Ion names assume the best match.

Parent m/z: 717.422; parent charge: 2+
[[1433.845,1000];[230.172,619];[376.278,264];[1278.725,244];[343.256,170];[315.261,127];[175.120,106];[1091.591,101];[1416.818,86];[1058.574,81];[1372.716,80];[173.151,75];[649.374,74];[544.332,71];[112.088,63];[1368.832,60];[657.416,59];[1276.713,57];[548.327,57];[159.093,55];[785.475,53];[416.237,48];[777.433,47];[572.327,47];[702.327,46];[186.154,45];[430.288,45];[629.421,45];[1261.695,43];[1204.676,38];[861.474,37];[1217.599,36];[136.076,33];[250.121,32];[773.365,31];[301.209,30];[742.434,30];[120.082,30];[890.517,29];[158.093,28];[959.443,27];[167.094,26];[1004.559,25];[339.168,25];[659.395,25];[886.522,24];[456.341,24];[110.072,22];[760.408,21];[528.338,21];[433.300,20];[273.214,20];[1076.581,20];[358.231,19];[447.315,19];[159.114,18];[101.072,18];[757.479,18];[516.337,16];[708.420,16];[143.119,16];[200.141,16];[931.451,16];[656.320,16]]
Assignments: 1433.845 = parent; 230.172 = intact tag; 376.278 = y1; 343.256 = b1; 315.261 = a1; 1091.591 = y8; 1058.574 = b8; 649.374 = y4; 544.332 = b3; 657.416 = b4; 548.327 = y3; 785.475 = b5; 777.433 = y5; 430.288 = b2; 629.421 = a4; 890.517 = y6; 1004.559 = y7; 886.522 = b6; 760.408 = y5-17; 101.072 = immonium Q; 757.479 = a5; 516.337 = a3; 708.420 = parent-18^2+
Top candidate: [TMT6plex]-ISNLQTGDK[TMT6plex]
Assignment confidence: firm, 99%
Chemical formula: C56[13C]8H110N14[15N]2O20
Theoretical neutral mass: 1432.8291 Da
Explained intensity: 63%
Cleavages seen: 7 of 8
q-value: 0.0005
Source protein: Hypothetical lipoprotein (H16_B2304, Q0JYT8)
Residues: 129-137

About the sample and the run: Species sampled: Cupriavidus necator H16. Sample details: strain: H16; material: cells. Peptides were generated by digestion with trypsin. Mass spectrometer used: Q Exactive. These are deconvoluted peaks, so an ion of higher charge, the precursor included, can appear at its 1+ m/z.